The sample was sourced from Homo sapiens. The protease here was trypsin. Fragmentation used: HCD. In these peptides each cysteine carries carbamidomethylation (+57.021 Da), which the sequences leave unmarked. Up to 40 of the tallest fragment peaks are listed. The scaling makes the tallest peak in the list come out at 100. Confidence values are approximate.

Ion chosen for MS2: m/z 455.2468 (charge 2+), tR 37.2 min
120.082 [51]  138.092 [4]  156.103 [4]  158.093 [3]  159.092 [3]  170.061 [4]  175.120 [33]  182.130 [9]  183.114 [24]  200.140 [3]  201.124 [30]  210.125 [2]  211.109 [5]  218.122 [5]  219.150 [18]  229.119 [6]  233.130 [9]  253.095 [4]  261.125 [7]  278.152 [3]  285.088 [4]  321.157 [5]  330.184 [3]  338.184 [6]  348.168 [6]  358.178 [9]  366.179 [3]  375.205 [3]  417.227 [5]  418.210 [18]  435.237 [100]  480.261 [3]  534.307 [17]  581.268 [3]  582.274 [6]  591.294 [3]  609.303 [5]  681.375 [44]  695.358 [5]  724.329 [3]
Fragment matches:
y1	175.120
y2	338.184
y3	435.237
y4	534.307
y5	681.375
b2	229.119
y1-NH3	158.093
y2-NH3	321.157
y3-H2O	417.227
y3-NH3	418.210
b2-H2O	211.109
b3-H2O	358.178
a2	201.124
internal-PY-CO	233.130
internal-PY	261.125
Imm-F	120.082
Peptide call: Q(+0.98)VFVPYR
Estimated probability: 99%
Runners-up: none close
PTMs: deamidation on Q1
Calculated monoisotopic mass: 908.4756 Da
Precursor mass error: +3.8 ppm
Matched intensity: 73%
Backbone bonds with an ion: 5 of 6
Source protein: Kinesin-like protein KIF16B (KIF16B, Q96L93)
Organism: Homo sapiens
Order not shown by the fragments: Q1-V2